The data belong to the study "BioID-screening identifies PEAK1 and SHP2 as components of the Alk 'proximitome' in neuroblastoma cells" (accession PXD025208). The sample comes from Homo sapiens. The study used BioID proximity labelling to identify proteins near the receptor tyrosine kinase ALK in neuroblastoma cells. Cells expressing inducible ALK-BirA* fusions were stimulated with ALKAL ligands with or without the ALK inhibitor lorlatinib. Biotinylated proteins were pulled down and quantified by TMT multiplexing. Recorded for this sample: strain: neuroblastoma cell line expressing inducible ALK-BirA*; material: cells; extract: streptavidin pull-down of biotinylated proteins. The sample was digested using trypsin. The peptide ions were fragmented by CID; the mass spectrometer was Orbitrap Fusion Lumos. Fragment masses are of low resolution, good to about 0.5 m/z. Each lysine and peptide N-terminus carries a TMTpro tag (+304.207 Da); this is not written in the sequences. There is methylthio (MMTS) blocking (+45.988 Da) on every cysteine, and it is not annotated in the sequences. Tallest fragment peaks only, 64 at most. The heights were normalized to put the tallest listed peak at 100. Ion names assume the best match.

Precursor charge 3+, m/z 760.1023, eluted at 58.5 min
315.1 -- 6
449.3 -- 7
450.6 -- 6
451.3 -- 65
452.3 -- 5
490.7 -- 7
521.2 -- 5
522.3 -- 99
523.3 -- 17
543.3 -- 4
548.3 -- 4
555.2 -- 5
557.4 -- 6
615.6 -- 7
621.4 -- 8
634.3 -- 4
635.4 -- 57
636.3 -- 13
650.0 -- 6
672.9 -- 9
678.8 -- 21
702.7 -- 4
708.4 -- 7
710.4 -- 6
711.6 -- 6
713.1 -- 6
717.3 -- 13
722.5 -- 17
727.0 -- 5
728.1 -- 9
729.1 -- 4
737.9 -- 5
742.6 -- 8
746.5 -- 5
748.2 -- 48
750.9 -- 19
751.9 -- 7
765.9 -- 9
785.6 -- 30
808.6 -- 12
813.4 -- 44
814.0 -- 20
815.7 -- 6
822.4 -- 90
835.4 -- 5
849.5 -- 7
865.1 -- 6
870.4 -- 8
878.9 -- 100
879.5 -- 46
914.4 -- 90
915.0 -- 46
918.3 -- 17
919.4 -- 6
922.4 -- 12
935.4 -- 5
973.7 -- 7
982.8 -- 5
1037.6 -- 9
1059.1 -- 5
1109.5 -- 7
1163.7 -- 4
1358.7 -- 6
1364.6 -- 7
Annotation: 449.3 [b6++], 451.3 [y1], 452.3 [y1 isotope], 522.3 [y2], 523.3 [y2 isotope], 543.3 [b2], 621.4 [b9++], 635.4 [y3], 636.3 [y3 isotope], 678.8 [b10++], 722.5 [b11++], 727.0 [y11++], 765.9 [b12++], 808.6 [b5-H2O], 813.4 [b13-H2O++], 822.4 [b13++], 835.4 [y5], 870.4 [b14-NH3++ or b14-H2O++], 878.9 [b14++], 914.4 [b15++], 922.4 [y6], 1037.6 [y7]
First choice: THLGLATNEDSSLLAK - 99%
Modifications: only the fixed ones
Molecular formula: C87[13C]14H170N22[15N]4O32
Monoisotopic mass: 2277.2826 Da
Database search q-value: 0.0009
From protein: Palmitoyltransferase ZDHHC5 (ZDHHC5, Q9C0B5)
Precursor neutral mass: 2277.285 Da
Residues the ladder does not order: T1-H2, L3-L5, T7-E9